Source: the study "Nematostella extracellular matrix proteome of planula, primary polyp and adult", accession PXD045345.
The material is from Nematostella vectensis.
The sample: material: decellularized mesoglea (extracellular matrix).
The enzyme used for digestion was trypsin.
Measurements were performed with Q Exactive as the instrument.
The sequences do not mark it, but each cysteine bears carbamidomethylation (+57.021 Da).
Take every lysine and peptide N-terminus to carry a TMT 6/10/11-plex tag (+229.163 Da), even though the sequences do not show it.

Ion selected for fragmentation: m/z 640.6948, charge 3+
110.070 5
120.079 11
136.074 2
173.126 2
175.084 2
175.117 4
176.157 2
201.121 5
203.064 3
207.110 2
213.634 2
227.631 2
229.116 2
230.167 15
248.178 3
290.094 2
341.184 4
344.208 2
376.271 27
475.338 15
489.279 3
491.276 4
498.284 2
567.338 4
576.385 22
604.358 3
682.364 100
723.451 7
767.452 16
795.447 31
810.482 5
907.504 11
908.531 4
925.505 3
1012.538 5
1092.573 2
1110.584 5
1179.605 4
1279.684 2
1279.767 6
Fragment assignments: 376.271 y(1); 475.338 y(2); 576.385 y(3); 723.451 y(4); 810.482 y(5); 925.505 y(6); 1012.538 y(7); 227.631 b(2)(2+); 567.338 b(3); 682.364 b(4); 795.447 b(5); 908.531 b(6); 498.284 b(7)(2+); 1110.584 b(8); 907.504 y(6)-H2O; 489.279 b(7)-H2O(2+); 1092.573 b(8)-H2O; 1179.605 b(9)-H2O; 767.452 a(5); 173.126 int(LS-CO); 201.121 int(LS); 203.064 int(SD); 229.116 int(ID); 290.094 int(SDS); 110.070 imm. H; 120.079 imm. F; 230.167 cleaved tag
Candidates, best first:
1) SHIDILSDSFTVK (very strong)
Modified residues: only the fixed ones; Elemental formula: C81[13C]8H144N18[15N]2O26; Monoisotopic mass: 1919.0770 Da; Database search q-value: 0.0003; From protein: Ubiquitinyl hydrolase 1 (NEMVEDRAFT_v1g163339, A7RVY4); Residues: 538-550; Protein's organism: Nematostella vectensis; Order not fixed by the main ion series: S1-H2